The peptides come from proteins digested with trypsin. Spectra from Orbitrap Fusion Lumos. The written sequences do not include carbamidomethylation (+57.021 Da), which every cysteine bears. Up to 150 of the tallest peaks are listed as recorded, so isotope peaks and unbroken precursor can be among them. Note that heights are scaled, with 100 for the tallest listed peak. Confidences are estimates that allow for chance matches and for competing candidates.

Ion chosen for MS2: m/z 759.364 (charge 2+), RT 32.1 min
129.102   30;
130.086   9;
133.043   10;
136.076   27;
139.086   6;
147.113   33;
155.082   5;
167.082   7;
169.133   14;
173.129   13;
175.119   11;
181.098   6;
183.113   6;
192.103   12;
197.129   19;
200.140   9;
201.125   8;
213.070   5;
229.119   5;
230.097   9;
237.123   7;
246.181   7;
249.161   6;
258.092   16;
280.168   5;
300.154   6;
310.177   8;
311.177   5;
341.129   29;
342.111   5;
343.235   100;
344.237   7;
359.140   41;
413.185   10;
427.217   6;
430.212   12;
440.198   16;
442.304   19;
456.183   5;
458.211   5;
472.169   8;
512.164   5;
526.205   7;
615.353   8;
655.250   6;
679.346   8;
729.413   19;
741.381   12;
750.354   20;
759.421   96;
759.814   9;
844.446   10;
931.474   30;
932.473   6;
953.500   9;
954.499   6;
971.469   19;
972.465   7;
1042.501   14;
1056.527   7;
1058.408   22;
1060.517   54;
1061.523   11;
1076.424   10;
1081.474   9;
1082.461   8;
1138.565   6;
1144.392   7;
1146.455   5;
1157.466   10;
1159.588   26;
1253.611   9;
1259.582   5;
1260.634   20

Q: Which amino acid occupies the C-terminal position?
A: That is lysine (K).

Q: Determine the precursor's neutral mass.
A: It is 1516.713 Da, since (m/z − 1.00728) × 2 gives that value.

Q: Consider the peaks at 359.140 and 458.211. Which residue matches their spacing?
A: A gap of 99.071 fits valine (V), residue mass 99.068.

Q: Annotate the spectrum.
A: 129.102 is y1-H2O, 130.086 is y1-NH3, 133.043 is a1, 147.113 is y1, 169.133 is int(VP-CO), 173.129 is int(TV-CO), 183.113 is int(TV-H2O), 197.129 is int(VP), 201.125 is int(TV), 229.119 is int(VE), 230.097 is a2, 246.181 is y2, 258.092 is b2, 341.129 is b3-H2O, 343.235 is y3, 344.237 is y3 iso1, 359.140 is b3, 427.217 is int(PTVE), 430.212 is a4, 440.198 is b4-H2O, 442.304 is y4, 458.211 is b4, 679.346 is y13++, 729.413 is y7, 750.354 is precursor-H2O++, 844.446 is y8, 931.474 is y9, 932.473 is y9 iso1, 1042.501 is y10-H2O, 1058.408 is b10-H2O, 1060.517 is y10, 1061.523 is y10 iso1, 1076.424 is b10, 1159.588 is y11, 1260.634 is y12

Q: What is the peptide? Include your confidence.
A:
1) CPTVESN[+0.9840]GTEVPVK (99%)

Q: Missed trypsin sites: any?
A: None were missed.

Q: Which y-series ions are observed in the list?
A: y1, y2, y3, y4, y7, y8, y9, y10, y11, y12 and y13.

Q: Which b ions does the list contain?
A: b2, b3, b4 and b10.

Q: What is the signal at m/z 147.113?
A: mz=147.113; ion=y1; description=the last residue (K), charge 1+